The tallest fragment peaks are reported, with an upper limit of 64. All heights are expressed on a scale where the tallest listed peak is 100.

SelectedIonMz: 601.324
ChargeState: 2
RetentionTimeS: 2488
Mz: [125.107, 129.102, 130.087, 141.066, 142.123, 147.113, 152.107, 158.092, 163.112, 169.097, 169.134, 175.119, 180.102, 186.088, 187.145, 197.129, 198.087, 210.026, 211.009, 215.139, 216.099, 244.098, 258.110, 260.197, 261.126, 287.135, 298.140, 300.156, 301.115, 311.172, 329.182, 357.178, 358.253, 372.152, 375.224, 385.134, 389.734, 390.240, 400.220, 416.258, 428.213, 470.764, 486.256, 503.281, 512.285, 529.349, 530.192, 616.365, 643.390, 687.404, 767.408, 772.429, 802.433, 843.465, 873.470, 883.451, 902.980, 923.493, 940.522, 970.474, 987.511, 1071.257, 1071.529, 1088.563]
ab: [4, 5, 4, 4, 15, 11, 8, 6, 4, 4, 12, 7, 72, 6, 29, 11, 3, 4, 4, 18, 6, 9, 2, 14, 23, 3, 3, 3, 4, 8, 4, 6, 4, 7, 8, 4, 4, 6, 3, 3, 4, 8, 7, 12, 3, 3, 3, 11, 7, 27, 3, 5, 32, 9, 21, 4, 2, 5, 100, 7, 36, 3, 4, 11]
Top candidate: LTNADALQDLK, very strong, 99%
Mods: none | Elemental formula: C51H88N14O19 | Explained intensity: 48% | Bond coverage: 10 of 10 | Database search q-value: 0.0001
Ions assigned: 129.10 (y1-H2O) | 130.09 (y1-NH3) | 147.11 (y1) | 158.09 (internal NA-CO) | 186.09 (internal NA) | 187.15 (a2) | 197.13 (b2-H2O) | 198.09 (internal TN-H2O) | 215.14 (b2) | 216.10 (internal TN) | 258.11 (internal ADA) | 260.20 (y2) | 287.14 (internal TNA) | 300.16 (internal DAL) | 301.12 (internal NAD) | 311.17 (b3-H2O) | 329.18 (b3) | 357.18 (internal LQD) | 372.15 (internal NADA) | 375.22 (y3) | 400.22 (b4) | 428.21 (internal DALQ) | 486.26 (y4-NH3) | 503.28 (y4) | 616.37 (y5) | 687.40 (y6) | 802.43 (y7) | 873.47 (y8) | 987.51 (y9) | 1071.53 (y10-NH3) | 1088.56 (y10)

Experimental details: The protease here was trypsin. How were the spectra acquired? On Q Exactive, using HCD.